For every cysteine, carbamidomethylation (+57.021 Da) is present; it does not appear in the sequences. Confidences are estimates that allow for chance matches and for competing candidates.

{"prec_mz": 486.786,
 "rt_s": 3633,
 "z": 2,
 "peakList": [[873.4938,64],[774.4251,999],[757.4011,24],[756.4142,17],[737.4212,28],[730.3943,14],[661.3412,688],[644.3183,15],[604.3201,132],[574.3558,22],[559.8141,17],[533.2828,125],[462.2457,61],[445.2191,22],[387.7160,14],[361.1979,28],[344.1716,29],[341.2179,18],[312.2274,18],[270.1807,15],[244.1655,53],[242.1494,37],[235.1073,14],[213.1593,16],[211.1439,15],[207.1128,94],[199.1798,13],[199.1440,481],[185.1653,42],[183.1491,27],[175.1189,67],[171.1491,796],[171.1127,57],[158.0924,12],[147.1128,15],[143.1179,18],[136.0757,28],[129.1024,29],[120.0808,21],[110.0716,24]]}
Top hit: VVLGAATWR
Probability correct: 0.99
Other candidates: nothing close
Modified residues: none; Elemental formula: C45H73N13O11; Intensity explained: 90%; Bonds covered: 8 of 8; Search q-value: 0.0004; Protein: Elongation factor 3 (A0A0F7SH72); Residues: 901-909; Neutral mass: 971.557 Da
Fragment annotation:
int LG-CO: 143.1179
y1-NH3: 158.0924
int LG: 171.1127
a2: 171.1491
y1: 175.1189
int VL-CO: 185.1653
b2: 199.1440
int VL: 213.1593
int LGA: 242.1494
int VLG: 270.1807
b3: 312.2274
int VLGA: 341.2179
y2-NH3: 344.1716
y2: 361.1979
y7 2+: 387.7160
y3-NH3: 445.2191
y3: 462.2457
y4: 533.2828
y5: 604.3201
y6-NH3: 644.3183
y6: 661.3412
y7-H2O: 756.4142
y7-NH3: 757.4011
y7: 774.4251
y8: 873.4938

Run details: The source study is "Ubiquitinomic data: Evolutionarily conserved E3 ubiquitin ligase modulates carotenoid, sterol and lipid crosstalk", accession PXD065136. Species sampled: Phaffia rhodozyma. Proteins were extracted from 12 h cultures in urea buffer, alkylated with iodoacetamide, digested with trypsin and desalted on C18. K-ε-GG peptides were enriched by antibody. Analysis used nanoLC C18 on a Q Exactive HF-X in positive mode, DDA top20 with HCD. Recorded for this sample: strain: CBS 6938; genotype: wild type; material: cells; time: 12 h culture; extract: K-ε-GG ubiquitin remnant peptide enrichment. Proteins were cut into peptides with trypsin. Instrument: Q Exactive HF-X; fragmentation: HCD.